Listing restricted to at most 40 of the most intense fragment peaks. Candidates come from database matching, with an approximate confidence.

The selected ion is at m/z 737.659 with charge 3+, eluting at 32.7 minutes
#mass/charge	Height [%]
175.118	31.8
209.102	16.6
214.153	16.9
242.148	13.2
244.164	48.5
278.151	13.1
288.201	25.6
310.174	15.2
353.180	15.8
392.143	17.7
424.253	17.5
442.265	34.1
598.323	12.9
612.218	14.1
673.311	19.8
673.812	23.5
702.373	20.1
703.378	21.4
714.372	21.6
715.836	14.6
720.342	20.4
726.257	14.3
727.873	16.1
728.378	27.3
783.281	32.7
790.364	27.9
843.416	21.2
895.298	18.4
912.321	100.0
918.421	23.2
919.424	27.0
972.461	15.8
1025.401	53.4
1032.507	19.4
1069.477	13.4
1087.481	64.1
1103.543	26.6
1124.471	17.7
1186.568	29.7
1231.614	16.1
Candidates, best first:
* HAENC(cam)NGEIVDEENGTPTPK | very strong, 99%
Modifications: carbamidomethylation on C5 | Monoisotopic mass: 2209.9546 Da | Cleavages seen: 12 of 19 | Source protein: Transcriptional repressor CTCF (CTCF, A0A671YNQ7) | Location: 578-597
Peak labels:
209.102  b2+
244.164  y2+
392.143  b7++
424.253  y4-H2O+
442.265  y4+
612.218  b5+
714.372  y7+
726.257  b6+
783.281  b7+
843.416  y8+
895.298  b8-NH3+
912.321  b8+
972.461  y9+
1025.401  b9+
1069.477  y10-H2O+
1087.481  y10+
1124.471  b10+

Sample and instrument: This one is from Sparus aurata. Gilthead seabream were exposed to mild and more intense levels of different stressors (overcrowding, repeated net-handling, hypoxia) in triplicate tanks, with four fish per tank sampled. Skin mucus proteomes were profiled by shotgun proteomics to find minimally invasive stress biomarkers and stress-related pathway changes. Experimental condition: material: skin mucus; treatment: hypoxia. Digestion was done with trypsin. Analysis was carried out on Q Exactive.